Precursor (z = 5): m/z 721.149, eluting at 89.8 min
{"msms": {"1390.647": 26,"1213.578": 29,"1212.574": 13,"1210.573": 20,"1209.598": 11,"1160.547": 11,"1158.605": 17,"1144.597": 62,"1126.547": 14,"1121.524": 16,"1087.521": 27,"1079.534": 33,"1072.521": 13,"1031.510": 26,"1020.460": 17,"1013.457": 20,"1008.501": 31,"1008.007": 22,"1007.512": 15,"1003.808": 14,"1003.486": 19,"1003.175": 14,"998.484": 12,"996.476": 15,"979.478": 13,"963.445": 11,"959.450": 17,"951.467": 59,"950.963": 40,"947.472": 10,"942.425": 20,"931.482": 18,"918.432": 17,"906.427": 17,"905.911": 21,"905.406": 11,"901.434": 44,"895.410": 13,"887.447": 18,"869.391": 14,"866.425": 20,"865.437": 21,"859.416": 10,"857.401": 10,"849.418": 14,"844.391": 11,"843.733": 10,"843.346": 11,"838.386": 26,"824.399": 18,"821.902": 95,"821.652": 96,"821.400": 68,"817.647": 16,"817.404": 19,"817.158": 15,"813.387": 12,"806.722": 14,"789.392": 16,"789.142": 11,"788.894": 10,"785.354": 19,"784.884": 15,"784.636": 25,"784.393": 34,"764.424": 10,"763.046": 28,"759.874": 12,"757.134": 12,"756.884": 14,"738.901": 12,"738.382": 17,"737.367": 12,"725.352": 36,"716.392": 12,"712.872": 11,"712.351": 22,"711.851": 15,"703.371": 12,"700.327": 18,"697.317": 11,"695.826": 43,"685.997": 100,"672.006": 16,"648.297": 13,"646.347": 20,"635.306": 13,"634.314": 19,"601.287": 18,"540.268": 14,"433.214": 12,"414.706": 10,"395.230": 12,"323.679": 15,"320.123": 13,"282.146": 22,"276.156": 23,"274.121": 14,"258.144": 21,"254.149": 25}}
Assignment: DVMQNHLLQMLC(cam)LVAM(cam)EKPATTGSDDVRDEK
Confidence: outside chance, 35%
Annotation: y2-H2O (258.144), y2 (276.156), y5++ (323.679), b9++ (540.268), y5 (646.347), y13++ (695.826), y14++ (759.874), y15++ (824.399), b7 (838.386), y16++ (918.432), b8 (951.467), y8 (963.445), y18++ (1003.486), y9 (1020.460), b9 (1079.534), y10 (1121.524), b10 (1210.573), y13 (1390.647)

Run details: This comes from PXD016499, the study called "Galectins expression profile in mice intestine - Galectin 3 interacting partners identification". The sample was taken from Mus musculus. Experimental condition: strain: C57BL/6; material: jejunum enterocytes. Digestion protease: trypsin. Precursor fragmentation: HCD.